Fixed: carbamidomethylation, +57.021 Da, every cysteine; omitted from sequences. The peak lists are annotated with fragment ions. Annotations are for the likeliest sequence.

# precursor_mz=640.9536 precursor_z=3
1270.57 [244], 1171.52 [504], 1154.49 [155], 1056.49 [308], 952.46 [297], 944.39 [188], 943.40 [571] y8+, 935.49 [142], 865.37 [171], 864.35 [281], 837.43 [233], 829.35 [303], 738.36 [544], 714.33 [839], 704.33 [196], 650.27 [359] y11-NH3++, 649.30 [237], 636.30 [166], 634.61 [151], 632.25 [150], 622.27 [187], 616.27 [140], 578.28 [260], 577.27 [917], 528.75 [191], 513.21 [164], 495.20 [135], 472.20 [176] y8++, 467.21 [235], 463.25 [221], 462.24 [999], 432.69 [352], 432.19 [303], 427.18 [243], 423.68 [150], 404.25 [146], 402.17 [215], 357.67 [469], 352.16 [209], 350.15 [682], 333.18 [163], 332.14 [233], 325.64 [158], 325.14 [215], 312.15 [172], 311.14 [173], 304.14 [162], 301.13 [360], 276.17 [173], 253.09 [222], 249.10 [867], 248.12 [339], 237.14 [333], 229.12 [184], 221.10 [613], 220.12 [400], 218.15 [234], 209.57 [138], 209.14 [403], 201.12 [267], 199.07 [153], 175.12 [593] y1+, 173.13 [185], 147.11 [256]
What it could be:
#1 MASN[+0.9840]VTNKMDPHSMNSR	long shot, 20%
#2 MASNVTN[+0.9840]KMDPHSMNSR	long shot, 15%
#3 MASNVTNKMDPHSMN[+0.9840]SR	long shot, 5%
#4 anything else	toss-up, 60%

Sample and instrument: The biological material was derived from Homo sapiens. Sample conditions: material: whole ejaculate; clinical group: healthy normozoospermic fertile. The digestion used trypsin. The peptides were measured on Q Exactive HF.